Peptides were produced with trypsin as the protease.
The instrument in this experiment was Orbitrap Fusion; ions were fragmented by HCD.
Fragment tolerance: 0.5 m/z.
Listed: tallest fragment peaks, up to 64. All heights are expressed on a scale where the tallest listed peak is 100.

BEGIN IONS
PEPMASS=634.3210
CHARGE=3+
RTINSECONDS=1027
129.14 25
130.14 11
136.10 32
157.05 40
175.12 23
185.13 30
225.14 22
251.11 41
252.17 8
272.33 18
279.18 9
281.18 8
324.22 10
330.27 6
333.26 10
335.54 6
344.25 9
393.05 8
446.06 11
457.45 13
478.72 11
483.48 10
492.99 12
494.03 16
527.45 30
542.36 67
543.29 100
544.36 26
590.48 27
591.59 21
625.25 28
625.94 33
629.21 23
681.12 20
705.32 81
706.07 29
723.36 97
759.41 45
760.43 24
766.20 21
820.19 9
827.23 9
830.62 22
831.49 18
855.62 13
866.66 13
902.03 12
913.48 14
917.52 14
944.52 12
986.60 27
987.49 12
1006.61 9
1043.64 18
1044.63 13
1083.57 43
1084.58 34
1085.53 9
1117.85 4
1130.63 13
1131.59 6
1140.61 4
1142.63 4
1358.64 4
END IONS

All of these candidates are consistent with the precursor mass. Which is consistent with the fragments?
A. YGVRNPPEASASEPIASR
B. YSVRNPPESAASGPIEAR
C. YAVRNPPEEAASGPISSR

A, which is YGVRNPPEASASEPIASR. Compare the matched b and y ions: 18 for A, 3 for B and 3 for C.

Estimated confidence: secure, 99%
Ion assignments: Imm-Y = 136.10, y1-H2O = 157.05, y1 = 175.12, y5^2 = 272.33, y3 = 333.26, b6^2 = 344.25, b7^2 = 393.05, y4 = 446.06, b8^2 = 457.45, b9^2 = 492.99, b10-H2O^2 = 527.45, y5 = 543.29, y5 M+1 = 544.36, b5 = 590.48, y7 = 759.41, y7 M+1 = 760.43, y8 = 830.62, b8 = 913.48, y9 = 917.52, y11 = 1117.85, b11 = 1142.63, b13 = 1358.64